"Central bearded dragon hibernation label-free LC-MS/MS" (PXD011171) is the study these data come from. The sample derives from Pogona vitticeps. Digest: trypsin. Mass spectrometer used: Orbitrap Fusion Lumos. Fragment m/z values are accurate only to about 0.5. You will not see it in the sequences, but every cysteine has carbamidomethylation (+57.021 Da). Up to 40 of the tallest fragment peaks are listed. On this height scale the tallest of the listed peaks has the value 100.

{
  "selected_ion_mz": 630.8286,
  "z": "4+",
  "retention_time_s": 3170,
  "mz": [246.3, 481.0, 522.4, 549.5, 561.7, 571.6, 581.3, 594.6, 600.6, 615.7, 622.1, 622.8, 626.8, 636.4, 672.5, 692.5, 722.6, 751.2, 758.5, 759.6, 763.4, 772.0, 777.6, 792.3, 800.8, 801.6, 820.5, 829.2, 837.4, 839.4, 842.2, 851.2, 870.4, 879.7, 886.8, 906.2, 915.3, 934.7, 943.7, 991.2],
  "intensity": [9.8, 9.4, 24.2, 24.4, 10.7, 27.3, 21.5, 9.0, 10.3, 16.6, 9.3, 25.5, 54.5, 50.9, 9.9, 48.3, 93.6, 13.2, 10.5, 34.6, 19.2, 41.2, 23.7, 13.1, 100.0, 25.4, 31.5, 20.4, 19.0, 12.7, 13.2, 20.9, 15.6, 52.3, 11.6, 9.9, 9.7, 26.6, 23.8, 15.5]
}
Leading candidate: IVSRTDELREEDVGTGAGLFEVK (99%)
Modified residues: none
Elemental formula: C108H178N30O39
Calculated monoisotopic mass: 2519.2867 Da
Mass error: -0.6 ppm
Intensity explained: 55%
Taxon: Pogona vitticeps
Observed mass: 2519.285 Da
Order taken from the database: I1-D6, E7-E10, E11-D12, F20-E21, V22-K23
Assigned peaks:
246.3: y2
522.4: y4
600.6: b10^2
672.5: b6
692.5: y6
722.6: b12^2
763.4: y7
772.0: b13^2
800.8: b14^2
820.5: y8
842.2: b15-H2O^2
851.2: b15^2
879.7: b16^2
906.2: b17-H2O^2
915.3: b17^2
934.7: b18-H2O^2
943.7: b18^2
991.2: b19-H2O^2